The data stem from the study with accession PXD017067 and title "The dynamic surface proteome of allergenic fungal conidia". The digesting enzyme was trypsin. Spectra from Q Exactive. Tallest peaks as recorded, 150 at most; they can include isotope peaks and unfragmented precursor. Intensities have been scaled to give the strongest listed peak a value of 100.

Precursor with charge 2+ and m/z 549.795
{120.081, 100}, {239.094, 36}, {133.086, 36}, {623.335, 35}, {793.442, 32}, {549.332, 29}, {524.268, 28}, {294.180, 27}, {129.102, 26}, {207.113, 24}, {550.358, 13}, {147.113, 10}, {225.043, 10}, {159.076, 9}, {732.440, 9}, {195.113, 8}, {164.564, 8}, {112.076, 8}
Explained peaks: y1 (147.11), y2 (294.18), y4 (524.27), y5 (623.34), y7 (793.44), b2 (159.08), y1-H2O (129.10), imm(F) (120.08)
Matches:
#1 ASFGIVTEFK: 99%
PTMs: none
Chemical formula: C52H79N11O15
Calculated monoisotopic mass: 1097.5757 Da
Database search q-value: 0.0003
Cleavage: one end was not made by the enzyme
Stretches of unproven order: A1-S2, G4-I5, T7-E8